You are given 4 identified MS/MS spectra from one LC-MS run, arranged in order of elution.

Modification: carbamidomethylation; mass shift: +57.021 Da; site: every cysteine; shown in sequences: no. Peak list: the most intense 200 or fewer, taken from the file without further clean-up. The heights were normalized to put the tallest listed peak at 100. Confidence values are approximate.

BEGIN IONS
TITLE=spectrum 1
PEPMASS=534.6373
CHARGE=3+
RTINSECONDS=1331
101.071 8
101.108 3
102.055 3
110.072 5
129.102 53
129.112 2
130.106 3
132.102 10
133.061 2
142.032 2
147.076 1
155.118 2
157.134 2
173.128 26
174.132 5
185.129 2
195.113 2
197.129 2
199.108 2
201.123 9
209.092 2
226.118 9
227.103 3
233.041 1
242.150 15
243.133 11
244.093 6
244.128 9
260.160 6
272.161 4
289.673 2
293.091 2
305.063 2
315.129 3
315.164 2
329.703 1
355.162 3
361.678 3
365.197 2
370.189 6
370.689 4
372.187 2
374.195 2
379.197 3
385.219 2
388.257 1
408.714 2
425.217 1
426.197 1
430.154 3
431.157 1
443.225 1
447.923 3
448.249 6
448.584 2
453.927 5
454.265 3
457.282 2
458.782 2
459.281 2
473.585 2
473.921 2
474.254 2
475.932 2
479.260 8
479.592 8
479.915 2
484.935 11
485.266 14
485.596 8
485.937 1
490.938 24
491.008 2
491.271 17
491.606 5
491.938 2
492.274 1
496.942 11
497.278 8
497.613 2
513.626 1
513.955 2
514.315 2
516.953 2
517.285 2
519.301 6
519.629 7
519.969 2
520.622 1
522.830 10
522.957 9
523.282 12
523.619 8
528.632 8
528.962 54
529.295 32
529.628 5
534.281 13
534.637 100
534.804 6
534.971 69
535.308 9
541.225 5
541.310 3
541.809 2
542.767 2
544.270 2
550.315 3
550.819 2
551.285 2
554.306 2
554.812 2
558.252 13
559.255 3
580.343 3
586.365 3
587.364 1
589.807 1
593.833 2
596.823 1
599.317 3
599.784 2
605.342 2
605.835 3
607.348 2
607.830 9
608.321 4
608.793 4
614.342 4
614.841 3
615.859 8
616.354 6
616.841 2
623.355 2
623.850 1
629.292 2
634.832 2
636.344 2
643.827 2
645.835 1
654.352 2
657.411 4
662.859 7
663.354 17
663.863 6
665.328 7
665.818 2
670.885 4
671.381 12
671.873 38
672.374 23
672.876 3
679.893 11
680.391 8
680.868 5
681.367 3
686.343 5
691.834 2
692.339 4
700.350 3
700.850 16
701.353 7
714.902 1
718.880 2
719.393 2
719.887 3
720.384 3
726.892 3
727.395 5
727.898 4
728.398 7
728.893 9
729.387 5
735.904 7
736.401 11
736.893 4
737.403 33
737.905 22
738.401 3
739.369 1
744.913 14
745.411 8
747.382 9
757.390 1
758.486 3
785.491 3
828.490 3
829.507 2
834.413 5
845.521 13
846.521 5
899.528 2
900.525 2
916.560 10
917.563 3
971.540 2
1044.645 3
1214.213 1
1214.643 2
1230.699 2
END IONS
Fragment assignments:
m/z 132.102: y1 +L
m/z 260.160: y2 +Q
m/z 388.257: y3 +K
m/z 758.486: y6 +TRL
m/z 845.521: y7 +S
m/z 916.560: y8 +A
m/z 458.782: y8^2+
m/z 1044.645: y9 +K
m/z 522.830: y9^2+
m/z 580.343: y10^2+ +D
m/z 1230.699: y11 +A
m/z 615.859: y11^2+
m/z 679.893: y12^2+ +Q
m/z 737.403: y13^2+ +D
m/z 491.938: y13^3+
m/z 244.128: b2 +KD
m/z 372.187: b3 +Q
m/z 443.225: b4 +A
m/z 558.252: b5 +D
m/z 686.343: b6 +K
m/z 757.390: b7 +A
m/z 379.197: b7^2+
m/z 551.285: b10^2+ +STR
m/z 1214.643: b11 +L
m/z 607.830: b11^2+
m/z 671.873: b12^2+ +K
m/z 735.904: b13^2+ +Q
m/z 242.150: y2-H2O
m/z 243.133: y2-NH3
m/z 828.490: y7-NH3
m/z 899.528: y8-NH3
m/z 514.315: y9-NH3^2+
m/z 607.348: y11-NH3^2+
m/z 670.885: y12-H2O^2+
m/z 671.381: y12-NH3^2+
m/z 728.398: y13-H2O^2+
m/z 728.893: y13-NH3^2+
m/z 226.118: b2-H2O
m/z 227.103: b2-NH3
m/z 355.162: b3-NH3
m/z 425.217: b4-H2O
m/z 426.197: b4-NH3
m/z 541.225: b5-NH3
m/z 739.369: b7-H2O
m/z 370.189: b7-H2O^2+
m/z 542.767: b10-NH3^2+
m/z 599.317: b11-NH3^2+
m/z 663.354: b12-NH3^2+
m/z 726.892: b13-H2O^2+
m/z 727.395: b13-NH3^2+
m/z 101.108: a1
m/z 729.387: a7
m/z 528.632: prec-H2O^3+
m/z 528.962: prec-NH3^3+
m/z 534.637: prec^3+
m/z 244.093: int(DQ)
m/z 315.129: int(DQA)
m/z 315.164: int(ADK)
m/z 430.154: int(DQAD)
m/z 101.071: imm(Q)
m/z 129.112: imm(R)
m/z 370.689: b7-H2O^2+ 13C
m/z 431.157: int(DQAD) 13C
m/z 459.281: y8^2+ 13C
m/z 492.274: y13^3+ 13C
m/z 529.295: prec-NH3^3+ 13C
m/z 529.628: prec-NH3^3+ 13C2
m/z 534.971: prec^3+ 13C
m/z 535.308: prec^3+ 13C2
m/z 559.255: b5 13C
m/z 672.374: b12^2+ 13C
m/z 672.876: b12^2+ 13C2
m/z 680.391: y12^2+ 13C
m/z 727.898: b13-NH3^2+ 13C
m/z 736.401: b13^2+ 13C
m/z 737.905: y13^2+ 13C
m/z 738.401: y13^2+ 13C2
m/z 846.521: y7 13C
m/z 917.563: y8 13C
Rank 1: KDQADKASTRLKQL (near certain)
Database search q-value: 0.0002; Source protein: Myosin-9 (MYH9, P35579)

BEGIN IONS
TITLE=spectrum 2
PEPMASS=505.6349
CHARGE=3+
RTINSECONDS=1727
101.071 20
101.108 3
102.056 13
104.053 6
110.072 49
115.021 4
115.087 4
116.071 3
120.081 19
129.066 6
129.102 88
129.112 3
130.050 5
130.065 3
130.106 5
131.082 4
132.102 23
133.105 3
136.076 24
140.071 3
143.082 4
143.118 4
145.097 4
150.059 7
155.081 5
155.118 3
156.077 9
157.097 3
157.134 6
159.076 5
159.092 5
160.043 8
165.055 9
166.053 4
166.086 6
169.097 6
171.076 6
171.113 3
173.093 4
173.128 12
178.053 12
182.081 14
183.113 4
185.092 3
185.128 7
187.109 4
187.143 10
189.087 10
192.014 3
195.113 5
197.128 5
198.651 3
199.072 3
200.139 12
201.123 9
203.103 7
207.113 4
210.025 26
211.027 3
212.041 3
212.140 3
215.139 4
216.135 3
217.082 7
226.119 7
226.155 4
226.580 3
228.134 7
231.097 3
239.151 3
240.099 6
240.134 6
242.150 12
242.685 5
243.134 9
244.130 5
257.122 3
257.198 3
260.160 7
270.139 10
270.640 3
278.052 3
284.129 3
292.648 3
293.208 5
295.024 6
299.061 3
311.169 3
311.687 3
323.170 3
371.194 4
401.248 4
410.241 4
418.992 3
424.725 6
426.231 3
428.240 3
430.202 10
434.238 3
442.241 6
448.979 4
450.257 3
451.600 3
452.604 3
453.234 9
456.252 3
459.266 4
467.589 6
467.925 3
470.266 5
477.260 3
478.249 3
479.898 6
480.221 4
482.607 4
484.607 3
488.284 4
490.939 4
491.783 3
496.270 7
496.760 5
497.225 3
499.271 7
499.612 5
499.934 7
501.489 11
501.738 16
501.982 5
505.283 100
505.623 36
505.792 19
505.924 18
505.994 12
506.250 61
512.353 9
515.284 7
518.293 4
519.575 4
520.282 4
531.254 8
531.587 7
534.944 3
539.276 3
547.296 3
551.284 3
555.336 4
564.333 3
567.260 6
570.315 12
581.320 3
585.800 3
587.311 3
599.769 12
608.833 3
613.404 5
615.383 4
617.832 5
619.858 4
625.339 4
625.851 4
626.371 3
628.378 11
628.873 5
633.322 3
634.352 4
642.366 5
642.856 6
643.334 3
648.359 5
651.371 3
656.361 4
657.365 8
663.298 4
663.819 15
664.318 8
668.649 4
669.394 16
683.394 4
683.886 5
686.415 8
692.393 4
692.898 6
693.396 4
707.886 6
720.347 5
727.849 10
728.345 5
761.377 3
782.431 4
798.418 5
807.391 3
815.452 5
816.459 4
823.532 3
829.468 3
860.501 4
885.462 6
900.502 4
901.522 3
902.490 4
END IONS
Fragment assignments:
m/z 132.102: y1 +L
m/z 260.160: y2 +Q
m/z 615.383: y5 +KVQ
m/z 686.415: y6 +A
m/z 815.452: y7 +E
m/z 902.490: y8 +S
m/z 257.198: b2 +KK
m/z 129.102: b2^2+
m/z 512.353: b5 +ALA
m/z 613.404: b6 +T
m/z 829.468: b8 +SE
m/z 900.502: b9 +A
m/z 564.333: b11^2+ +KV
m/z 628.378: b12^2+ +Q
m/z 692.393: b13^2+ +Q
m/z 242.150: y2-H2O
m/z 243.134: y2-NH3
m/z 371.194: y3-NH3
m/z 470.266: y4-NH3
m/z 669.394: y6-NH3
m/z 885.462: y8-NH3
m/z 442.241: b9-NH3^2+
m/z 555.336: b11-H2O^2+
m/z 619.858: b12-NH3^2+
m/z 683.394: b13-H2O^2+
m/z 683.886: b13-NH3^2+
m/z 101.108: a1
m/z 101.071: imm(Q)
m/z 102.056: imm(E)
m/z 133.105: y1 13C
m/z 692.898: b13^2+ 13C
m/z 693.396: b13^2+ 13C2
m/z 816.459: y7 13C
Rank 1: KKALATSEAKVQQL (near certain)
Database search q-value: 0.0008; Source protein: ARF GTPase-activating protein GIT1 (GIT1, Q9Y2X7)

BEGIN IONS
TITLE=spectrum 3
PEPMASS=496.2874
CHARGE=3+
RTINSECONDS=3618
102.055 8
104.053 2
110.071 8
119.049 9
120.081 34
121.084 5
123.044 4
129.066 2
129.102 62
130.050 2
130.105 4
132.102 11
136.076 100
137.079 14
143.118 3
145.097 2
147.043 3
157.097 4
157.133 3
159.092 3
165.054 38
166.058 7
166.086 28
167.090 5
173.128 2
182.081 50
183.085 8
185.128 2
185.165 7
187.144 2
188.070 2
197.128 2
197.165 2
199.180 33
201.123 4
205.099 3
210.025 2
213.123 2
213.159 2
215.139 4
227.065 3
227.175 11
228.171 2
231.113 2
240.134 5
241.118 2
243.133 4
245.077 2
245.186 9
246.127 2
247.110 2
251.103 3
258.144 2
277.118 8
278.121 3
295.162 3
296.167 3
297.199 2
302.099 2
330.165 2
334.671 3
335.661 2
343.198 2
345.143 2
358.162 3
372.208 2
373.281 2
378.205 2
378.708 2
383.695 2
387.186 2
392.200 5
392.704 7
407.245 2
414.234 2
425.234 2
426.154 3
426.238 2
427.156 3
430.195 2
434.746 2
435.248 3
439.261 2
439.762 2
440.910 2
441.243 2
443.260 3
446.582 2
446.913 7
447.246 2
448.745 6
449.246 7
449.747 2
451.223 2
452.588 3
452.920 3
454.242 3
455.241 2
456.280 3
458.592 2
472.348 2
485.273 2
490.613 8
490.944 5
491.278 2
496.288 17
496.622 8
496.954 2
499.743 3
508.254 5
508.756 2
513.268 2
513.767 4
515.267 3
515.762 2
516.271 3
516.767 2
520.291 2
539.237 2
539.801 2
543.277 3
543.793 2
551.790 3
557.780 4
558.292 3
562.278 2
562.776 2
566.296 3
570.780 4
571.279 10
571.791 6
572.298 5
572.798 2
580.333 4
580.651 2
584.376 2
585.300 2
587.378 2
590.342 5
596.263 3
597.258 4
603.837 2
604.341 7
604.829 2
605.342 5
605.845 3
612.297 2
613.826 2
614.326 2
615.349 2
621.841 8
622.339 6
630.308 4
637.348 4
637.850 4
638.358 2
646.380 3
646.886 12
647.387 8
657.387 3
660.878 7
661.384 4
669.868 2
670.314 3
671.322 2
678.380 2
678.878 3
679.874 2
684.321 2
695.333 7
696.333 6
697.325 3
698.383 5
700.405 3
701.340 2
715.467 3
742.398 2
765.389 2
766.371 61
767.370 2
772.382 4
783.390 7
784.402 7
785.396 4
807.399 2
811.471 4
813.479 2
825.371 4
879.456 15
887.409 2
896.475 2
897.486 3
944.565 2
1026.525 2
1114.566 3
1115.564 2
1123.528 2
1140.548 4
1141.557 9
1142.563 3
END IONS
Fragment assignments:
m/z 132.102: y1 +L
m/z 245.186: y2 +L
m/z 373.281: y3 +K
m/z 187.144: y3^2+
m/z 472.348: y4 +V
m/z 587.378: y5 +D
m/z 715.467: y6 +K
m/z 944.565: y9 +SAA
m/z 615.349: y12^2+ +DGI
m/z 258.144: b2 +KE
m/z 430.195: b4 +DG
m/z 543.277: b5 +I
m/z 630.308: b6 +S
m/z 701.340: b7 +A
m/z 772.382: b8 +A
m/z 508.254: b10^2+ +KD
m/z 1114.566: b11 +V
m/z 557.780: b11^2+
m/z 621.841: b12^2+ +K
m/z 678.380: b13^2+ +L
m/z 240.134: b2-H2O
m/z 241.118: b2-NH3
m/z 612.297: b6-H2O
m/z 684.321: b7-NH3
m/z 499.743: b10-NH3^2+
m/z 669.868: b13-NH3^2+
m/z 490.613: prec-NH3^3+
m/z 496.288: prec^3+
m/z 102.055: imm(E)
m/z 490.944: prec-NH3^3+ 13C
m/z 491.278: prec-NH3^3+ 13C2
m/z 496.622: prec^3+ 13C
m/z 496.954: prec^3+ 13C2
m/z 508.756: b10^2+ 13C
m/z 622.339: b12^2+ 13C
m/z 678.878: b13^2+ 13C
m/z 1115.564: b11 13C
Rank 1: KEDGISAAKDVKLL (very likely)
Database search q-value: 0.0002; Source protein: Guanine nucleotide-binding protein G(o) subunit alpha (GNAO1, P09471)
Probably co-isolated: LLAERDLY (2+, m/z 496.77): y1 182.081, b2 227.175, y2 295.162, y4 566.296, y5 695.333, b6 698.383, y6 766.371, b7 811.471, y7 879.456

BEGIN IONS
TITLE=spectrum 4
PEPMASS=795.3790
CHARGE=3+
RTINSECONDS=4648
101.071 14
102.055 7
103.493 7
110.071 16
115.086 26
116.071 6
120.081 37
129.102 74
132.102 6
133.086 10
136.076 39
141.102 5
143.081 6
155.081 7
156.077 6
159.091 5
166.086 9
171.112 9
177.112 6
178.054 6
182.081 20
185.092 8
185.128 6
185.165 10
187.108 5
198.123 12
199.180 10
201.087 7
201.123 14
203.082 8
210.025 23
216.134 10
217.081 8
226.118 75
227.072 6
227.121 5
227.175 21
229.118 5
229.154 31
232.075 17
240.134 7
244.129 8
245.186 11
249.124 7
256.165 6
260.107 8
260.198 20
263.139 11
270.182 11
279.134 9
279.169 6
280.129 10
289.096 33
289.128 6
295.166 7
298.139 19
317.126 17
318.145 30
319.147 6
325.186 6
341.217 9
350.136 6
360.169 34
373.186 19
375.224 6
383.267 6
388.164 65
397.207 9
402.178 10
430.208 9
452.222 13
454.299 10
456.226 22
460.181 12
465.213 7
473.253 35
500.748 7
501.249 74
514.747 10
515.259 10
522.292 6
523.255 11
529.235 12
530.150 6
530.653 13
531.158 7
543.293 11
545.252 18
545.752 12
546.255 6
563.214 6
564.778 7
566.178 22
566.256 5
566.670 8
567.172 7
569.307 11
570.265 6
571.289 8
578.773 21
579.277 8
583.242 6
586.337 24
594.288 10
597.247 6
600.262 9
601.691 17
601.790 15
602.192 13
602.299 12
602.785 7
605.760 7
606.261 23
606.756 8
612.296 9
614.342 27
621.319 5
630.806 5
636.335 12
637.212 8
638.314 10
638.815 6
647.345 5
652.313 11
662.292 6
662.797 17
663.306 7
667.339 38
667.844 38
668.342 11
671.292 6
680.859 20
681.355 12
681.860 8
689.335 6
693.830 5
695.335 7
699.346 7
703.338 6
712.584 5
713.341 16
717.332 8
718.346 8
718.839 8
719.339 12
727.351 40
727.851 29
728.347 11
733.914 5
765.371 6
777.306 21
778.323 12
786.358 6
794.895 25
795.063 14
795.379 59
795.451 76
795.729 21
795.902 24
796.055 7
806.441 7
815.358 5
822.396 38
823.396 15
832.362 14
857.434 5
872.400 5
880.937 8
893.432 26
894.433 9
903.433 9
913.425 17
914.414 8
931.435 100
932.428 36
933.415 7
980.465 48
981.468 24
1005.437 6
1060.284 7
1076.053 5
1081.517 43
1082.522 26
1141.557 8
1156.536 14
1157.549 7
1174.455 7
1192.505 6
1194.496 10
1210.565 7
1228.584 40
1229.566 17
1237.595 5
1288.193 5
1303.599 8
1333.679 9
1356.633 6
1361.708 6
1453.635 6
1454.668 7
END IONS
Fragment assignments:
m/z 132.102: y1 +L
m/z 260.198: y2 +K
m/z 375.224: y3 +D
m/z 522.292: y4 +F
m/z 636.335: y5 +N
m/z 765.371: y6 +E
m/z 822.396: y7 +G
m/z 893.432: y8 +A
m/z 980.465: y9 +S
m/z 1081.517: y10 +T
m/z 1228.584: y11 +F
m/z 1356.633: y12 +Q
m/z 727.351: y13^2+ +P
m/z 216.134: b2 +SK
m/z 717.332: b6
m/z 832.362: b7 +D
m/z 931.435: b8 +V
m/z 514.747: b9^2+ +P
m/z 1156.536: b10 +Q
m/z 578.773: b10^2+
m/z 1303.599: b11 +F
m/z 652.313: b11^2+
m/z 1005.437: b18^2+
m/z 1210.565: y11-H2O
m/z 718.346: y13-H2O^2+
m/z 198.123: b2-H2O
m/z 913.425: b8-H2O
m/z 914.414: b8-NH3
m/z 570.265: b10-NH3^2+
m/z 693.830: b12-H2O^2+
m/z 903.433: a8
m/z 795.379: prec^3+
m/z 325.186: int(VPQ)
m/z 373.186: int(PQF)
m/z 101.071: imm(Q)
m/z 102.055: imm(E)
m/z 120.081: imm(F)
m/z 579.277: b10^2+ 13C
m/z 727.851: y13^2+ 13C
m/z 728.347: y13^2+ 13C2
m/z 823.396: y7 13C
m/z 894.433: y8 13C
m/z 981.468: y9 13C
m/z 1082.522: y10 13C
m/z 1157.549: b10 13C
Rank 1: SKEKEDDVPQFTSAGENFDKL (near certain)
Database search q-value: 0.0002; Source protein: Cytosol aminopeptidase (LAP3, P28838)

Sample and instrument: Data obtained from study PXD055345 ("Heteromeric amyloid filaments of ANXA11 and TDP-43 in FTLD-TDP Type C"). Sample: Homo sapiens. Experimental condition: material: prefrontal cortex, sarkosyl-insoluble filament extract; clinical group: FTLD-TDP type C; extract: sarkosyl-insoluble, chymotrypsin digest; fraction: 2. Enzymatic digestion was performed using chymotrypsin. Fragmentation was carried out by HCD, with Q Exactive Plus as the instrument.